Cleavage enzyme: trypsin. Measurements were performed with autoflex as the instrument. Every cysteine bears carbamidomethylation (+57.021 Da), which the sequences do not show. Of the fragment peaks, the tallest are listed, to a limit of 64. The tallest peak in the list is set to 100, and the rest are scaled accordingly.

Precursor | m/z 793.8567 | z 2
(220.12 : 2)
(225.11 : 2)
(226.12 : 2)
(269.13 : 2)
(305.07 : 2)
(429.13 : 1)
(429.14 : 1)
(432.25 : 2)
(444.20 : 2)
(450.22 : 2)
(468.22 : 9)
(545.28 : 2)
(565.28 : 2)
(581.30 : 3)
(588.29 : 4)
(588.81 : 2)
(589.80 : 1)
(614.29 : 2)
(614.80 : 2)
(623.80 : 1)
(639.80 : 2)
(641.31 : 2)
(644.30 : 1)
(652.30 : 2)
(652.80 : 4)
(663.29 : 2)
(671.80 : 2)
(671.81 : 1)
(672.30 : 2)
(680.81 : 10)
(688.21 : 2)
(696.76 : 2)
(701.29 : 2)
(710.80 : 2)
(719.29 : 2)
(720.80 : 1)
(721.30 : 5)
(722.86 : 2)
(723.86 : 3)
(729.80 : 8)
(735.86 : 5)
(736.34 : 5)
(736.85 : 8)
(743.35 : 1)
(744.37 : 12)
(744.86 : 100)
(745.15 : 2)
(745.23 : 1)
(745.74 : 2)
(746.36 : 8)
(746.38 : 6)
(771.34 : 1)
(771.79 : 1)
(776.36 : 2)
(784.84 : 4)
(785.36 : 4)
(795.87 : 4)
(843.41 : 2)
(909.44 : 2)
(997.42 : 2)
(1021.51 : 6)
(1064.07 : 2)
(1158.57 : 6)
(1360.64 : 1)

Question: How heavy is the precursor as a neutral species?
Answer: 1585.699 Da, where the mass equals 2 times (m/z − 1.00728).

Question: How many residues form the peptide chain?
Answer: Peptide length = 14 residues.

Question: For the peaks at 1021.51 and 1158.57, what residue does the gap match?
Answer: The observed gap, 137.06, agrees with the residue mass of histidine (H), 137.06.

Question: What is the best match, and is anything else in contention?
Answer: KGPSGYGFNLHS[Phospho]DK
Assignment confidence: high, 99%

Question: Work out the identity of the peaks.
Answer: 744.86 prec-H3PO4^2; 680.81 y13-H3PO4^2; 468.22 y4-H3PO4; 729.80 y13^2; 1021.51 b10; 1158.57 b11; 721.30 y13-NH3^2; 784.84 prec-H2O^2; 581.30 y5-H3PO4; 614.80 b12-H3PO4^2 13C; 652.30 y12-H3PO4^2; 701.29 y12^2; 305.07 int(HS[Phospho]); 614.29 b12-H3PO4^2; 776.36 b8-H2O; 663.29 b12^2; 997.42 y8; 450.22 y8-H3PO4^2; 1360.64 y13-H3PO4; 720.80 b13^2; 671.81 b13-H3PO4^2; 429.14 y3

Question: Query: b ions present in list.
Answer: b10, b11, b12 and b13.